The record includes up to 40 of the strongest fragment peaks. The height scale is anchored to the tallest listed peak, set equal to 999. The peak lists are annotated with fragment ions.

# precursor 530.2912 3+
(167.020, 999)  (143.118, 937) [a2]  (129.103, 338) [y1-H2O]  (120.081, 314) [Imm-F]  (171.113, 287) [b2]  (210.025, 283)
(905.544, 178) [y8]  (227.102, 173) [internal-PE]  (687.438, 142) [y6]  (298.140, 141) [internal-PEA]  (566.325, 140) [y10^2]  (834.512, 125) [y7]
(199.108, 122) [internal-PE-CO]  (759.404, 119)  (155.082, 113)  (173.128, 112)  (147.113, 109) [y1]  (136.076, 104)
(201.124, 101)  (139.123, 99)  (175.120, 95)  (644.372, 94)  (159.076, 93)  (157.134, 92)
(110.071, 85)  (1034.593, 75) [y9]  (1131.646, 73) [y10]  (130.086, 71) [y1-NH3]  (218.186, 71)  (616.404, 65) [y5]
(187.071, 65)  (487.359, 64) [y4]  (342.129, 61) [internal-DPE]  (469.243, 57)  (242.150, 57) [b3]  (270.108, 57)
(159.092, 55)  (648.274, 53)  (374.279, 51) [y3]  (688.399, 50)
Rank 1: GLATDPEAFAELKVK
Probability correct: 99%
Mods: none | Elemental formula: C72H117N17O23 | Precursor mass error: +0.6 ppm | Intensity explained: 56% | Backbone bonds with an ion: 11 of 14 | Peptide ends: one end was not made by the enzyme

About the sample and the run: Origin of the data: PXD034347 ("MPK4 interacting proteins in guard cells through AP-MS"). Organism of origin: Arabidopsis thaliana. Sample details: treatment: bait: anti-FLAG immunoprecipitation; extract: anti-FLAG immunoprecipitate. Cleavage enzyme: trypsin. Fragmentation was carried out by HCD, with Q Exactive as the instrument.